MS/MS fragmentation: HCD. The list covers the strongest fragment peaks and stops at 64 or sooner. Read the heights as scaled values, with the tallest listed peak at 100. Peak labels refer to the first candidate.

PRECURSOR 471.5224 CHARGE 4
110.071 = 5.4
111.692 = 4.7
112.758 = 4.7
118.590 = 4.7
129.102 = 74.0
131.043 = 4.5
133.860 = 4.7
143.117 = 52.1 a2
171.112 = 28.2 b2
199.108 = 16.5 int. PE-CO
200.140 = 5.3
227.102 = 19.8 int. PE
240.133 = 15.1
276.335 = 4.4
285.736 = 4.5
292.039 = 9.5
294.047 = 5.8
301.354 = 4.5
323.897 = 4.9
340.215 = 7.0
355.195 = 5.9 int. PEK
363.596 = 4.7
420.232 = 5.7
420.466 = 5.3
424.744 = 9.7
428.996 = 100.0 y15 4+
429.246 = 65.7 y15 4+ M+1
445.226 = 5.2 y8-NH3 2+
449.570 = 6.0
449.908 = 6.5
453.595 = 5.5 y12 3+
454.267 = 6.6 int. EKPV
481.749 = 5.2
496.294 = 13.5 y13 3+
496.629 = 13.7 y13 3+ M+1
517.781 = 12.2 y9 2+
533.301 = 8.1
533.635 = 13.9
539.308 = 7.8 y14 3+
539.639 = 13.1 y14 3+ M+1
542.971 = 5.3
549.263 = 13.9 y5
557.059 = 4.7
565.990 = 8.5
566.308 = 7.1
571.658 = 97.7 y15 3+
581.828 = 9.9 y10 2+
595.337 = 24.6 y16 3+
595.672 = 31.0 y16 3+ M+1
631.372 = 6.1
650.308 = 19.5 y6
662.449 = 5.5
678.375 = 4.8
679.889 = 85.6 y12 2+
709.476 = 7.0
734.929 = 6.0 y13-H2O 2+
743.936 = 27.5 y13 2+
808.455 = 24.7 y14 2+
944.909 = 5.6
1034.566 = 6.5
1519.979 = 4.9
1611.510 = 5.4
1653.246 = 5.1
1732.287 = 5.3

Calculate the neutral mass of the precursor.
With 1.00728 as the proton mass, (m/z − 1.00728) × 4 = 1882.060 Da.

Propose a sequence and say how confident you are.
VAPEKPVKKQKTGETSR (confident, 99%)